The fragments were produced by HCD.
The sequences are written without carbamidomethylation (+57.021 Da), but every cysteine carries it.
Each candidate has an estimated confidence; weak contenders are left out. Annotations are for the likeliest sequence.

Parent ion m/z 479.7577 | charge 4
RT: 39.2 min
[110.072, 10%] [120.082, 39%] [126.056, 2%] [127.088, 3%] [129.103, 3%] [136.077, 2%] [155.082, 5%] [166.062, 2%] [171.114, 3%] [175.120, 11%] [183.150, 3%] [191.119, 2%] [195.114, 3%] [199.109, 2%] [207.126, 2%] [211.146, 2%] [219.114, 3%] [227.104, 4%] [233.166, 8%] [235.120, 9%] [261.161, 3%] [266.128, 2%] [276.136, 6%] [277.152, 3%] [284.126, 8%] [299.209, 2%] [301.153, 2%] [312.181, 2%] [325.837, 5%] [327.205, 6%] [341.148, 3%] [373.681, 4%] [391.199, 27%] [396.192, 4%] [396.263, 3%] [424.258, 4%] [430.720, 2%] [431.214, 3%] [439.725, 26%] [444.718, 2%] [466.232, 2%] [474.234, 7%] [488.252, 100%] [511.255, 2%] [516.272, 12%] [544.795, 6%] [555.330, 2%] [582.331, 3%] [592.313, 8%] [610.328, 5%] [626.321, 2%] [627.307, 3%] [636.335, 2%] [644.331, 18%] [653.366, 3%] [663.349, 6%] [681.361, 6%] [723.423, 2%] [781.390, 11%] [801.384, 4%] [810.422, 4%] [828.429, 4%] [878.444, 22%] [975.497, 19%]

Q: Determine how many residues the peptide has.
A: Length: 18 residues.

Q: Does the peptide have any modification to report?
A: No, there is none to report.

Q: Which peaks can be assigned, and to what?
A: 175.120 y1, 312.181 y2, 516.272 y4, 644.331 y5, 781.390 y6, 391.199 y6^2+, 878.444 y7, 439.725 y7^2+, 975.497 y8, 488.252 y8^2+, 325.837 y8^3+, 544.795 y9^2+, 171.114 b2, 327.205 b4, 424.258 b5, 610.328 b7, 681.361 b8, 828.429 b9, 627.307 y5-NH3, 431.214 y7-NH3^2+, 592.313 b7-H2O, 663.349 b8-H2O, 810.422 b9-H2O, 299.209 a4, 396.263 a5, 582.331 a7, 653.366 a8, 127.088 int. GP-CO, 155.082 int. GP, 183.150 int. LP-CO, 191.119 int. AF-CO, 195.114 int. PP, 199.109 int. PE-CO, 207.126 int. PH-CO, 211.146 int. LP, 219.114 int. AF, 227.104 int. PE, 233.166 int. FL-CO, 235.120 int. PH, 261.161 int. FL, 266.128 int. HQ, 276.136 int. GAF, 284.126 int. GPE, 341.148 int. GPEG, 110.072 imm(H), 120.082 imm(F)

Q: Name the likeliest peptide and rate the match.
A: LGVGPEGAFLPPHQGFHR, firm

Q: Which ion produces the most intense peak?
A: The ion at m/z 488.252 is y8^2+, corresponding to the last 8 residues (PPHQGFHR), charge 2+.